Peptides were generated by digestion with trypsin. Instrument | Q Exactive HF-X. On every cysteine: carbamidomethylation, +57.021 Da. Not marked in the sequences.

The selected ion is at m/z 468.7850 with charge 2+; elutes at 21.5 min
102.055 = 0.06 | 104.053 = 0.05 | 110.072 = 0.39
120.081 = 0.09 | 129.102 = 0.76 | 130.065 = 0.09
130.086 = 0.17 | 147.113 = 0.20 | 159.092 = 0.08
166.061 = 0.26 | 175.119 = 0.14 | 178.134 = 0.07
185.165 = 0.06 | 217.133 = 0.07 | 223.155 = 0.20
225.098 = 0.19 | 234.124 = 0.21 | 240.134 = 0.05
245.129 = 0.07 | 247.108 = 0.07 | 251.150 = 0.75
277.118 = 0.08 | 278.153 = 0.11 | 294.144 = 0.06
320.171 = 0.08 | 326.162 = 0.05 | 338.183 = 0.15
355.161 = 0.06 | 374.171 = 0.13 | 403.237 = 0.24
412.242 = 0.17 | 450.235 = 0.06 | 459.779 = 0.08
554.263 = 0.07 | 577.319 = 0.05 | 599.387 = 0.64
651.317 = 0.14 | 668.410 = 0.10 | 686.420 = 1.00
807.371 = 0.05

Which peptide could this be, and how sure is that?
LHSPLLTR
Estimated probability: 98%
Next best: nothing close

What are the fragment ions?
y1 = 175.119, y5 = 599.387, y6 = 686.420, y7²⁺ = 412.242, b2 = 251.150, b3 = 338.183, y6-H2O = 668.410, y7-H2O²⁺ = 403.237, b3-H2O = 320.171, a2 = 223.155, parent-H2O²⁺ = 459.779, internal-HS = 225.098, immonium H = 110.072

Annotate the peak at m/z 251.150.
That peak, m/z 251.150, is b2: the first 2 residues (LH), charge 1+.

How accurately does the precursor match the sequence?
Since the calculated m/z is 468.7849, the error works out to +0.2 ppm.

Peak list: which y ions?
y1, y5, y6 and y7.